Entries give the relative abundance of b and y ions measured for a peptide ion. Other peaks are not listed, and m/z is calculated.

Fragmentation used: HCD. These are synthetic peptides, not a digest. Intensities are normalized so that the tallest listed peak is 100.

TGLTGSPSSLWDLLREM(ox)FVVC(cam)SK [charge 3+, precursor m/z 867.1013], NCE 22
159.076 6 b2
272.160 23 b3
373.208 26 b4
430.230 8 b5
517.262 21 b6
699.368 3 y11^2
849.921 4 y13^2
1042.021 100 y17^2
1085.537 25 y18^2
1114.048 71 y19^2
1164.572 63 y20^2
1221.114 4 y21^2

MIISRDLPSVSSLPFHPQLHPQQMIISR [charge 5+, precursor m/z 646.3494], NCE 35
175.119 26 y1
245.132 46 b2
262.151 13 y2
358.216 6 b3
358.692 4 b6^2
375.235 15 y3
415.234 3 b7^2
486.768 40 y8^2
488.319 13 y4
528.952 11 y13^3
555.298 13 y9^2
601.349 4 b5
610.326 18 y15^3
611.840 5 y10^2
619.360 20 y5
675.869 5 y11^2
716.376 53 b6
724.396 100 y12^2
747.418 36 y6
792.925 16 y13^2
829.460 33 b7
866.459 8 y14^2
875.477 14 y7
914.986 49 y15^2
939.501 4 b17^2
971.528 6 y16^2
972.530 82 y8
1013.545 12 b9
1015.044 3 y17^2
1058.560 7 y18^2
1109.588 21 y9
1112.613 3 b10
1222.672 8 y10
1350.731 4 y11
1447.784 33 y12

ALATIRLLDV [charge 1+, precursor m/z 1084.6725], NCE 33
185.128 6 b2
357.213 11 b4
615.382 6 y5
626.398 16 b6
728.466 6 y6
739.482 7 b7
852.567 10 b8
967.594 100 b9

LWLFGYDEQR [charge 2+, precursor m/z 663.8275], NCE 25
175.119 2 y1
300.171 92 b2
303.178 3 y2
413.255 32 b3
432.220 4 y3
457.704 2 y7^2
514.246 10 y8^2
547.247 7 y4
560.323 5 b4
607.285 10 y9^2
617.345 3 b5
710.310 11 y5
767.332 55 y6
780.408 1 b6
895.435 1 b7
914.400 90 y7
1024.477 1 b8
1027.484 100 y8
1213.564 3 y9

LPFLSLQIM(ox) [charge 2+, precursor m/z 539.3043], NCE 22
166.053 100 y1
211.144 3 b2
279.137 62 y2
358.213 6 b3
407.196 8 y3
471.297 6 b4
520.280 6 y4
558.329 10 b5
607.312 5 y5
671.413 10 b6
720.396 2 y6
799.471 69 b7
912.555 67 b8

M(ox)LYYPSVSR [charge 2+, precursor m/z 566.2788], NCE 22
175.119 1 y1
261.127 54 b2
262.151 3 y2
273.156 5 y5^2
354.687 1 y6^2
361.219 1 y3
424.190 63 b3
436.219 1 y7^2
448.251 3 y4
545.304 97 y5
587.253 19 b4
684.306 1 b5
708.367 76 y6
870.407 1 b7
871.431 100 y7
984.515 6 y8

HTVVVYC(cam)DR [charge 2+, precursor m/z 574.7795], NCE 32
175.119 28 y1
239.114 81 b2
290.146 3 y2
338.182 12 b3
437.251 11 b4
450.177 6 y3
536.319 6 b5
613.240 23 y4
699.382 1 b6
712.308 33 y5
811.377 56 y6
859.413 1 b7
910.445 100 y7
974.440 3 b8
1011.493 72 y8

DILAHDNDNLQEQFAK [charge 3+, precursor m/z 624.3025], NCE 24
147.113 11 y1
183.113 2 y3^2
218.150 12 y2
229.118 44 b2
311.663 1 y5^2
342.202 6 b3
365.218 12 y3
375.693 11 y6^2
413.239 2 b4
432.235 15 y7^2
447.701 4 b8^2
489.256 1 y8^2
493.277 17 y4
504.723 20 b9^2
550.298 2 b5
561.265 30 b10^2
622.320 77 y5
625.294 4 b11^2
665.325 2 b6
689.815 4 b12^2
729.834 14 y12^2
750.378 100 y6
753.845 2 b13^2
765.353 20 y13^2
779.368 4 b7
821.895 90 y14^2
827.379 5 b14^2
862.897 1 b15^2
863.462 17 y7
894.395 19 b8
977.505 4 y8
1008.438 70 b9
1121.522 16 b10
1249.581 2 b11
1321.602 2 y11
1378.623 1 b12

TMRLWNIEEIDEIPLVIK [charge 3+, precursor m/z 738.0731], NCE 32
147.113 22 y1
260.197 17 y2
359.265 12 y3
389.197 8 b3
401.705 13 b6^2
458.247 8 b7^2
472.349 4 y4
502.281 6 b4
522.768 8 b8^2
569.402 100 y5
587.290 7 b9^2
682.486 24 y6
688.360 23 b5
802.403 62 b6
811.529 26 y7
915.487 34 b7
926.556 71 y8
1039.640 18 y9
1044.530 33 b8
1168.682 14 y10
1173.572 61 b9
1297.725 6 y11
1401.683 6 b11

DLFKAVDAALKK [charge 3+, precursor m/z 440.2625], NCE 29
147.113 11 y1
194.650 1 y3^2
229.118 24 b2
230.168 9 y4^2
265.687 34 y5^2
275.208 12 y2
288.163 1 b5^2
323.200 12 y6^2
337.697 1 b6^2
372.734 2 y7^2
376.187 3 b3
388.292 21 y3
395.211 7 b7^2
408.253 5 y8^2
430.729 3 b8^2
459.329 26 y4
466.248 1 b9^2
472.300 23 y9^2
504.282 3 b4
530.366 18 y5
545.835 100 y10^2
575.319 12 b5
586.837 1 b11^2
602.377 10 y11^2
645.393 19 y6
674.387 6 b6
744.461 5 y7
789.414 12 b7
815.499 20 y8
860.451 4 b8
931.488 1 b9
943.594 1 y9
1044.572 1 b10

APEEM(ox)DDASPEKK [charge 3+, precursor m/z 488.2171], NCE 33
138.108 3 y2^2
147.113 17 y1
169.097 16 b2
251.155 45 y4^2
275.208 39 y2
294.671 20 y5^2
330.190 13 y6^2
387.703 3 y7^2
404.250 9 y3
427.182 8 b4
445.217 4 y8^2
501.303 100 y4
518.734 6 y9^2
583.256 6 y10^2
588.335 41 y5
647.777 10 y11^2
659.372 23 y6
689.245 8 b6
696.303 27 y12^2
774.399 7 y7
804.272 34 b7
875.309 8 b8
889.426 5 y8

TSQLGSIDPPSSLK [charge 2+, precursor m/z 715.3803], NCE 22
147.113 9 y1
260.197 5 y2
317.146 9 b3
347.229 6 y3
430.230 31 b4
434.261 2 y4
487.251 11 b5
531.314 4 y5
557.311 4 y11^2
574.283 12 b6
628.366 100 y6
687.367 15 b7
743.393 50 y7
802.394 31 b8
856.477 20 y8
943.509 22 y9
1000.531 89 y10
1113.615 10 y11
1170.564 2 b12
1283.648 2 b13

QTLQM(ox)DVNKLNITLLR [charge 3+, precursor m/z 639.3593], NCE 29
175.119 21 y1
230.114 16 b2
288.203 7 y2
343.198 14 b3
401.287 16 y3
485.824 16 y8^2
502.335 69 y4
542.846 23 y9^2
592.380 24 y10^2
615.419 34 y5
649.893 29 y11^2
723.411 77 y12^2
729.462 100 y6
787.440 26 y13^2
842.546 46 y7
843.982 46 y14^2
894.506 15 y15^2
1084.684 12 y9

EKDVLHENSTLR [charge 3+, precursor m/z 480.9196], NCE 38
175.119 37 y1
187.090 1 b3^2
258.145 3 b2
288.203 10 y2
373.172 3 b3
389.251 9 y3
428.717 76 y7^2
472.240 1 b4
476.283 24 y4
485.259 17 y8^2
534.793 4 y9^2
585.324 1 b5
590.326 67 y5
592.307 17 y10^2
656.354 1 y11^2
719.368 100 y6
722.383 1 b6
856.427 43 y7
969.511 13 y8
1068.580 2 y9